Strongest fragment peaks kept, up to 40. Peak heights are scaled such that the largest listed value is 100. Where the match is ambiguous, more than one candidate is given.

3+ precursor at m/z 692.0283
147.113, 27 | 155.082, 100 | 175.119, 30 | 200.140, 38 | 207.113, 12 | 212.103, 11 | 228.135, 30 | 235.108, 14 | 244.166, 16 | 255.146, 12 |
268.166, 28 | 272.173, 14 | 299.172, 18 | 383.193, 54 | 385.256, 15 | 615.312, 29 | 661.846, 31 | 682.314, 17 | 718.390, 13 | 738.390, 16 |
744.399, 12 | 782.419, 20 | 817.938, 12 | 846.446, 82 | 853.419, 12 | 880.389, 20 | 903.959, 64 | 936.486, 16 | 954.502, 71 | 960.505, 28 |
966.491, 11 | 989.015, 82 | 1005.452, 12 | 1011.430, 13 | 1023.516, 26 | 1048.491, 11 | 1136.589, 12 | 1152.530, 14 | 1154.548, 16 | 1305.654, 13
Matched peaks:
y1: 175.119
y2: 272.173
y3: 385.256
y8: 954.502
y11++: 661.846
y12++: 718.390
y13++: 782.419
y14++: 817.938
y15++: 846.446
y16++: 903.959
y17++: 960.505
y18++: 989.015
b2: 155.082
b3: 268.166
b4: 383.193
y2-NH3: 255.146
y8-H2O: 936.486
y11-NH3: 1305.654
Interpretation: PGLDGAQIPRDPSQQELPR (prob. 99%)
Modified residues: none
Calculated mass: 2073.0603 Da
Precursor mass error: +1.3 ppm
Bonds covered: 12 of 18
Protein: Fatty acid synthase (FASN, P49327)
Taxon: Homo sapiens
Observed mass: 2073.063 Da

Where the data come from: organism=Homo sapiens. Sample conditions: material: cell line; strain: JHOS4. MS/MS fragmentation: HCD.